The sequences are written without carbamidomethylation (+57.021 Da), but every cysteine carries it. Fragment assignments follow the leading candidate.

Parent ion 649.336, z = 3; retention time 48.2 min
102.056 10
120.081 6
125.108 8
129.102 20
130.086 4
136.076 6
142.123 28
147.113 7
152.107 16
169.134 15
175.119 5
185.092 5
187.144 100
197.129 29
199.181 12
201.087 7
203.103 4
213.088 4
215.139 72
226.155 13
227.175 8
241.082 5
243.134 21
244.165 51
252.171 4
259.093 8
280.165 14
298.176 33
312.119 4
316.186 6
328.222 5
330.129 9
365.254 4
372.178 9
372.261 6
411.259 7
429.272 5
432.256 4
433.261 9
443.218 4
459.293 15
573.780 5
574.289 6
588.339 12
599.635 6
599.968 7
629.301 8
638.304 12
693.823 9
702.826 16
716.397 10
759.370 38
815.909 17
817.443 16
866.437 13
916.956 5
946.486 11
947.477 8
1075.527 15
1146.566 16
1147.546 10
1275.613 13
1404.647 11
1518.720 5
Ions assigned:
mz,ion
147.113,y(1) +K
244.165,y(2) +P
372.261,y(3) +K
459.293,y(4) +S
588.339,y(5) +E
716.397,y(6) +Q
817.443,y(7) +T
946.486,y(8) +E
1075.527,y(9) +E
1146.566,y(10) +A
573.780,y(10)^2
1275.613,y(11) +E
638.304,y(11)^2
1404.647,y(12) +E
702.826,y(12)^2
759.370,y(13)^2 +I
815.909,y(14)^2 +I
866.437,y(15)^2 +T
916.956,y(16)^2 +T
215.139,b(2) +LT
316.186,b(3) +T
429.272,b(4) +I
129.102,y(1)-H2O
130.086,y(1)-NH3
226.155,y(2)-H2O
629.301,y(11)-H2O^2
693.823,y(12)-H2O^2
197.129,b(2)-H2O
298.176,b(3)-H2O
411.259,b(4)-H2O
187.144,a(2)
185.092,TT-H2O internal
199.181,II-CO internal
201.087,EA internal
203.103,TT internal
227.175,II internal
241.082,EE-H2O internal
243.134,IE internal
259.093,EE internal
312.119,EEA-H2O internal
328.222,TII internal
330.129,EEA internal
372.178,IEE internal
102.056,immonium E
Candidate sequences:
* LTTIIEEAEETQESKPK | very strong
Share of listed intensity explained: 80% | Neutral mass: 1944.986 Da

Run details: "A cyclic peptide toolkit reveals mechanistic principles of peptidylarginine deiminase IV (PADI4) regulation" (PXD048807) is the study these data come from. This one is from Mus musculus. Sample conditions: strain: E14 mouse embryonic stem cells; material: cell lysate; genotype: stable expression of human PADI4; extract: cyclic peptide pull-down. The sample was digested using trypsin. Instrument and fragmentation method: Q Exactive, HCD.